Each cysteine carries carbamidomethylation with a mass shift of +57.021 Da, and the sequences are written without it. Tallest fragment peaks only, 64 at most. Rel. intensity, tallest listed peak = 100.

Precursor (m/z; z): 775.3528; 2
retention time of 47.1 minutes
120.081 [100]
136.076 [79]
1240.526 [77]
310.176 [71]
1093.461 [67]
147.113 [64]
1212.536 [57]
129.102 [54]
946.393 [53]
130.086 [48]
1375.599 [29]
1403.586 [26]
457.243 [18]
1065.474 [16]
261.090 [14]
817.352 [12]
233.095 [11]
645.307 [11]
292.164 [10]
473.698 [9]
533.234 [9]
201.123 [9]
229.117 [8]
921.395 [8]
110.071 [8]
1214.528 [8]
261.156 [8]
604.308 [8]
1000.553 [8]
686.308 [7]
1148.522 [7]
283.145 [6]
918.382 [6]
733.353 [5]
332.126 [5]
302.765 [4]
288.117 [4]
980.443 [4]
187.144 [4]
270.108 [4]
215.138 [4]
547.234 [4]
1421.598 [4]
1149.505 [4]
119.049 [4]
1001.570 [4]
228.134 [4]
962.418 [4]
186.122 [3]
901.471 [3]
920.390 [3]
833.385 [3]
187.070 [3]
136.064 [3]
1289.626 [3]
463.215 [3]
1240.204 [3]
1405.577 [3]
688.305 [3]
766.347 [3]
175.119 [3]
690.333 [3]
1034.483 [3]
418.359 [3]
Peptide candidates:
1) MEAAREEEFFYK: 0.99
Modified residues: none
Chemical formula: C70H100N16O22S
Calculated mass: 1548.6919 Da
Precursor error: -0.5 ppm
Share of listed intensity explained: 81%
Cleavages seen: 8 of 11
Neutral mass: 1548.691 Da
Annotation: imm. F 120.081; y1-H2O 129.102; y1-NH3 130.086; imm. Y 136.076; y1 147.113; a2 233.095; b2 261.090; y2-H2O 292.164; y2 310.176; b3 332.126; y3 457.243; b8++ 473.698; b9++ 547.234; y4 604.308; y10++ 645.307; b6 688.305; y5 733.353; parent-H2O++ 766.347; b7 817.352; b8 946.393; b9 1093.461; a10 1212.536; b10 1240.526; y10 1289.626; a11 1375.599; b11 1403.586

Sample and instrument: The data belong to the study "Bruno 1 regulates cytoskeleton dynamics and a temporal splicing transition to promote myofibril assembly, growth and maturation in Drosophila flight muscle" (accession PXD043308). Origin (species): Drosophila melanogaster. Sample conditions: material: flight muscle. The proteins had been digested by trypsin. MS instrument: Q Exactive HF | fragmentation: HCD.